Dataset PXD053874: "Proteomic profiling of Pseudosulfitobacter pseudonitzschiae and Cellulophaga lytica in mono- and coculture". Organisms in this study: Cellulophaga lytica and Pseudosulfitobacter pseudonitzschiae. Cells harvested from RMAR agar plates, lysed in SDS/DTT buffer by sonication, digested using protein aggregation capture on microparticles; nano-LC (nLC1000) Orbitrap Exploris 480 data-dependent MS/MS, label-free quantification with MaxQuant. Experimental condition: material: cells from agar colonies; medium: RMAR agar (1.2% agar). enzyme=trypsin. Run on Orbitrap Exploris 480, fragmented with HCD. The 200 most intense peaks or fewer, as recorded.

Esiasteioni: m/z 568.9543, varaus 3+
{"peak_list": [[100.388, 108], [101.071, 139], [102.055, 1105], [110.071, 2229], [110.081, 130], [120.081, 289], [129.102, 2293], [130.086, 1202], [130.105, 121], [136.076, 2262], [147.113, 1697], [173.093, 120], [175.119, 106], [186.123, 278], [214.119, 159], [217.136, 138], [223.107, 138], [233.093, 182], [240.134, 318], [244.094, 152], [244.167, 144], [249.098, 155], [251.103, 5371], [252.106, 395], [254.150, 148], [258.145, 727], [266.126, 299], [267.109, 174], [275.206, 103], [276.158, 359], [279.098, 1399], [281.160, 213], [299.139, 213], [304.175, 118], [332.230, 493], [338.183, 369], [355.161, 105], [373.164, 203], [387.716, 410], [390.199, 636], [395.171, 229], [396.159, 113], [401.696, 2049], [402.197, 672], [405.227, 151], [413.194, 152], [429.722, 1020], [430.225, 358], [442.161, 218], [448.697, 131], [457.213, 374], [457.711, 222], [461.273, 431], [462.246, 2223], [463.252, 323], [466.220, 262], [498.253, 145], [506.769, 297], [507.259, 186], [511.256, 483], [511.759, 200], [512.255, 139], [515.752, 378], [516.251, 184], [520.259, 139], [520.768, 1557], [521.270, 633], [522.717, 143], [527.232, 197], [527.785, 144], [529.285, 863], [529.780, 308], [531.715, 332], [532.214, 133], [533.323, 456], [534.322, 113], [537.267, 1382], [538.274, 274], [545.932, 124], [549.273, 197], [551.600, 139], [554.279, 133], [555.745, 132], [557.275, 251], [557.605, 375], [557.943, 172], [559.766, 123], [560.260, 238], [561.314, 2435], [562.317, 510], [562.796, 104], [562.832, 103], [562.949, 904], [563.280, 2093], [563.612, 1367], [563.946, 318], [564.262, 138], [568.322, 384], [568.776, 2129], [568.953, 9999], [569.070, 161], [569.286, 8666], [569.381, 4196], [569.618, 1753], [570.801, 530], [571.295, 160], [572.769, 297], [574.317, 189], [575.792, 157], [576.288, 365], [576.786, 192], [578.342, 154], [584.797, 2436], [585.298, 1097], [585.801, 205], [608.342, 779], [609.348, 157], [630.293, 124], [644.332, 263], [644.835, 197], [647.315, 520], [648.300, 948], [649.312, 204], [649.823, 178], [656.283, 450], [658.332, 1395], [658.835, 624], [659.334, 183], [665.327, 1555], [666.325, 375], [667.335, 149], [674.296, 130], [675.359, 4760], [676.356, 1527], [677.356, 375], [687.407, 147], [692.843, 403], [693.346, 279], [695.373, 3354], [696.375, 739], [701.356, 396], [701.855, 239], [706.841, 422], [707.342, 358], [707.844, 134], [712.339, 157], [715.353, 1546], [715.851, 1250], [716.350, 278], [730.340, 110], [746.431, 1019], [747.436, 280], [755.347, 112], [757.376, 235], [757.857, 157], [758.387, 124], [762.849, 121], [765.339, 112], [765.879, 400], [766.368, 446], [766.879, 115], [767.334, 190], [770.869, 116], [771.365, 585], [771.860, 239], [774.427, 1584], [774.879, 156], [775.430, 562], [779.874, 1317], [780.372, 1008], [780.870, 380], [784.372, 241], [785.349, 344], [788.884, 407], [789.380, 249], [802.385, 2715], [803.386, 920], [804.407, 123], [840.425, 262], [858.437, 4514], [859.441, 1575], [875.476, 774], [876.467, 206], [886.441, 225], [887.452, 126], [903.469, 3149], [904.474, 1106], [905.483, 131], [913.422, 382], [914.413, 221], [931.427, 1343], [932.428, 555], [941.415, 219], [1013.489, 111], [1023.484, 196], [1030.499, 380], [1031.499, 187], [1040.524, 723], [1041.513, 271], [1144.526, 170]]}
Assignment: RFTGVNVEHQFNEK (secure, 99%)
Mods: none
Calculated mass: 1703.8380 Da
Error: +1.8 ppm
Explained intensity: 67%
From protein: Gliding motility protein SprA N-terminal domain-containing protein (Celly_1877, F0RCK3)
Protein positions: 761-774
Species: Cellulophaga lytica
Observed mass: 1703.841 Da
Ion assignments: 101.071 (immonium Q), 102.055 (immonium E), 110.071 (immonium H), 120.081 (immonium F), 129.102 (y1-H2O), 130.086 (y1-NH3), 130.105 (y1-H2O 13C), 147.113 (y1), 186.123 (int(VN-CO)), 214.119 (int(VN)), 244.094 (int(NE)), 249.098 (int(EH-H2O)), 258.145 (y2-H2O), 266.126 (int(HQ)), 267.109 (int(EH)), 276.158 (y2), 281.160 (b5^2), 304.175 (b2), 338.183 (b6^2), 387.716 (b7^2), 390.199 (y3), 395.171 (int(EHQ)), 401.696 (y6^2), 402.197 (y6^2 13C), 405.227 (b3), 413.194 (int(HQF)), 457.213 (y7-H2O^2), 457.711 (y7-H2O^2 13C), 462.246 (b4), 463.252 (b4 13C), 466.220 (y7^2), 515.752 (y8^2), 516.251 (y8^2 13C), 520.768 (b9^2), 521.270 (b9^2 13C), 533.323 (a5), 534.322 (a5 13C), 537.267 (y4), 538.274 (y4 13C), 561.314 (b5), 562.317 (b5 13C), 562.949 (precursor-H2O^3), 563.280 (precursor-NH3^3), 563.612 (precursor-NH3^3 13C), 563.946 (precursor-NH3^3 13C2), 564.262 (y9-NH3^2), 568.953 (precursor^3), 569.286 (precursor^3 13C), 569.618 (precursor^3 13C2), 572.769 (y9^2), 575.792 (b10-H2O^2), 576.288 (b10-NH3^2), 576.786 (b10-NH3^2 13C), 584.797 (b10^2), 585.298 (b10^2 13C), 585.801 (b10^2 13C2), 647.315 (y5-H2O), 648.300 (y5-NH3), 649.823 (b11-NH3^2), 658.332 (b11^2), 658.835 (b11^2 13C), 659.334 (b11^2 13C2), 665.327 (y5), 666.325 (y5 13C), 675.359 (b6), 676.356 (b6 13C), 677.356 (b6 13C2), 706.841 (b12-NH3^2), 707.342 (b12-NH3^2 13C), 707.844 (b12-NH3^2 13C2), 715.353 (b12^2), 715.851 (b12^2 13C), 716.350 (b12^2 13C2), 746.431 (a7), 747.436 (a7 13C), 766.368 (y13-NH3^2), 770.869 (b13-H2O^2), 771.365 (b13-NH3^2), 774.427 (b7), 774.879 (y13^2), 775.430 (b7 13C), 779.874 (b13^2), 780.372 (b13^2 13C), 780.870 (b13^2 13C2), 784.372 (y6-H2O), 802.385 (y6), 803.386 (y6 13C), 875.476 (a8), 886.441 (b8-NH3), 887.452 (b8-NH3 13C), 903.469 (b8), 904.474 (b8 13C), 905.483 (b8 13C2), 913.422 (y7-H2O), 931.427 (y7), 932.428 (y7 13C), 1030.499 (y8), 1031.499 (y8 13C), 1040.524 (b9)